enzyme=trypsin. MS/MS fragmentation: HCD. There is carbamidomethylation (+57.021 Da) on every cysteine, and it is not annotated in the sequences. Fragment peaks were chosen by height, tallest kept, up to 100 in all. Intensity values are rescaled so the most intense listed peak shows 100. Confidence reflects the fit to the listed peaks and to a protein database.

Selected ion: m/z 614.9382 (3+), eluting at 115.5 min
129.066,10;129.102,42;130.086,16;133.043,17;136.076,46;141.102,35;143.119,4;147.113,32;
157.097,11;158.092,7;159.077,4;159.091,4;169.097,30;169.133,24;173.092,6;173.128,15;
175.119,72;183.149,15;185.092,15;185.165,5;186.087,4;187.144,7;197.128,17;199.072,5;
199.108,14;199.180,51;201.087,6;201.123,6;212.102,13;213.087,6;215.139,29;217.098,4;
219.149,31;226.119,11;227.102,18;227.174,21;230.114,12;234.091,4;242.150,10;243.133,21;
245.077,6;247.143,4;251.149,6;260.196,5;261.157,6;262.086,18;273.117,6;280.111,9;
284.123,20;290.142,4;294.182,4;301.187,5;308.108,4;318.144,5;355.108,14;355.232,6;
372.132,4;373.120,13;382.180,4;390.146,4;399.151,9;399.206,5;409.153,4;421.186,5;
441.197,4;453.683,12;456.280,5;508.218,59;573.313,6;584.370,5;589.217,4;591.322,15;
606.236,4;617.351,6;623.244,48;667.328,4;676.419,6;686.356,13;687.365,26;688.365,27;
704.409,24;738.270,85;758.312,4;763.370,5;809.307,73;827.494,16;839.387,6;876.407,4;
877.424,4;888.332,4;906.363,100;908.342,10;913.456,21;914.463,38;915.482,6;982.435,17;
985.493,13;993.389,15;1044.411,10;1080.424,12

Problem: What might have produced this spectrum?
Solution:
1. LLQTCFSSPADDSMDR, probability 99%

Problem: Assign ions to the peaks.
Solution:
| m/z | ion |
|---|---|
| 133.04 | imm(C(cam)) |
| 158.09 | y1-NH3 |
| 175.12 | y1 |
| 199.18 | a2 |
| 227.17 | b2 |
| 273.12 | y2-NH3 |
| 284.12 | internal PAD |
| 290.14 | y2 |
| 355.23 | b3 |
| 372.13 | internal QTC-H2O |
| 390.15 | internal QTC |
| 399.15 | internal PADD |
| 409.15 | internal TCF |
| 421.19 | y3 |
| 453.68 | y8++ |
| 456.28 | b4 |
| 508.22 | y4 |
| 623.24 | y5 |
| 738.27 | y6 |
| 763.37 | b6 |
| 809.31 | y7 |
| 906.36 | y8 |
| 993.39 | y9 |
| 1080.42 | y10 |

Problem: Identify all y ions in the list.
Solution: y1, y2, y3, y4, y5, y6, y7, y8, y9 and y10.

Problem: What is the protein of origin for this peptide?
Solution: Hsp70-binding protein 1 (HSPBP1, Q9NZL4), residues 344 to 359.